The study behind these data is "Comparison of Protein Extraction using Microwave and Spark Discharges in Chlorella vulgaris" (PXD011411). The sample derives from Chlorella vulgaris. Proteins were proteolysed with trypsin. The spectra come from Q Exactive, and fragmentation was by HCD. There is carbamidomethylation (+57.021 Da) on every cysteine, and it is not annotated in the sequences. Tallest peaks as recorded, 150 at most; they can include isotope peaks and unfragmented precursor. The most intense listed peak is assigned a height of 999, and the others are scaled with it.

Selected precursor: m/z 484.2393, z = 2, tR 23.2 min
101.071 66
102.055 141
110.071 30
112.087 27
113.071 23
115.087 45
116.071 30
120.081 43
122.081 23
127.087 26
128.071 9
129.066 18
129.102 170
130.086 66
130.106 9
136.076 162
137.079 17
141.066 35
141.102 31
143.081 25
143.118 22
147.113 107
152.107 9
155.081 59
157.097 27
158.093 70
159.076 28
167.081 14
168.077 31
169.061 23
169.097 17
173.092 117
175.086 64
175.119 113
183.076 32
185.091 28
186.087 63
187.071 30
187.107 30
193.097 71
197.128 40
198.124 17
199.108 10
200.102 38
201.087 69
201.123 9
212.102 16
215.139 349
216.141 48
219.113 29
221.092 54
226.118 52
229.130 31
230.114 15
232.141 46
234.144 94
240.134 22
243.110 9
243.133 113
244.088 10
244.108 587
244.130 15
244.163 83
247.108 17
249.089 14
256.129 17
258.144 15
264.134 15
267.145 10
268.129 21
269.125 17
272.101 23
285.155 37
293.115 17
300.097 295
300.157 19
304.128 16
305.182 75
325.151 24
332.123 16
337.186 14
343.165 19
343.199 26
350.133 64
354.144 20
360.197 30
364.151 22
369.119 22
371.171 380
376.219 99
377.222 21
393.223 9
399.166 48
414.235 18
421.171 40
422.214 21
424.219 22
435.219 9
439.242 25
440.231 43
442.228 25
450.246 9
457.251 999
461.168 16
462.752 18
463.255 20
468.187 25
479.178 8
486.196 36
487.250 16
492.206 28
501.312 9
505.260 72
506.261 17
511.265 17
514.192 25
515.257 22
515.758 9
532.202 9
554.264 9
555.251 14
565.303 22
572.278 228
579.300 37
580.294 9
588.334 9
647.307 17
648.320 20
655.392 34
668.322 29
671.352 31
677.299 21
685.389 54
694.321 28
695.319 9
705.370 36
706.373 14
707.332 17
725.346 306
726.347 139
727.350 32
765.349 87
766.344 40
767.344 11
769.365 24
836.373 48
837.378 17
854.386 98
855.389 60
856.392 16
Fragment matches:
215.139: a(2)
725.346: y(7)
129.102: y(1)-H2O
136.076: Y immonium
102.055: E immonium
726.347: y(7) iso1
243.133: b(2)
147.113: y(1)
376.219: y(4)
854.386: y(8)
234.144: y(2)
305.182: y(3)
505.260: y(5)
130.086: y(1)-NH3
350.133: internal EGY
855.389: y(8) iso1
836.373: y(8)-H2O
216.141: a(2) iso1
421.171: internal GYEA
727.350: y(7) iso2
668.322: y(6)
364.151: internal YEA
377.222: y(4) iso1
300.157: b(3)
137.079: Y immonium iso1
506.261: y(5) iso1
837.378: y(8)-H2O iso1
707.332: y(7)-H2O
332.123: internal EGY-H2O
487.250: y(5)-H2O
856.392: y(8) iso2
212.102: internal AAS-H2O
244.130: y(5)-H2O++
230.114: internal AAS
130.106: y(1)-H2O iso1
479.178: internal EGYE
Peptide call: LEGYEAASK [99%]
Matched intensity: 31%
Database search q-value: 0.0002
Protein: Uncharacterized protein (D9Q98_007687, A0A9D4THA7)
Location: 130-138
Neutral mass: 966.464 Da
Order not fixed by the main ion series: none